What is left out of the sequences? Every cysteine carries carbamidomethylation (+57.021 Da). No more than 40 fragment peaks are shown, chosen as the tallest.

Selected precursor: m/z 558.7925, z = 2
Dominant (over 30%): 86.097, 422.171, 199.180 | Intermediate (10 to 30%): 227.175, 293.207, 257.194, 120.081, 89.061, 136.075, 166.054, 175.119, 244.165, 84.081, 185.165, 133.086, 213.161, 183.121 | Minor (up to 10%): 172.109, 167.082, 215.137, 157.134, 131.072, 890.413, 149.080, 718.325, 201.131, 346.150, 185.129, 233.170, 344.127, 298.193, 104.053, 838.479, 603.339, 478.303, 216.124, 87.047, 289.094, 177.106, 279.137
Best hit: LIATPDMMPK 0.90
Modifications: none; Formula: C49H85N11O14S2; Monoisotopic mass: 1115.5719 Da; Mass error: -1.3 ppm; Explained intensity: 38%; Bond coverage: 3 of 9; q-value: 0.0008; Measured neutral mass: 1115.570 Da; Order not shown by the fragments: A3-T4, P5-M8, P9-K10
Peak annotations: 84.081 -> immonium K-NH3; 86.097 -> immonium L/I; 104.053 -> immonium M; 199.180 -> a2+; 227.175 -> b2+; 244.165 -> y2+; 344.127 -> internal PDM; 478.303 -> b5-H2O+; 718.325 -> y6+; 890.413 -> y8+

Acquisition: Recorded for this sample: organism: Physcomitrella patens. The peptides result from digestion with trypsin. Instrument: Q Exactive.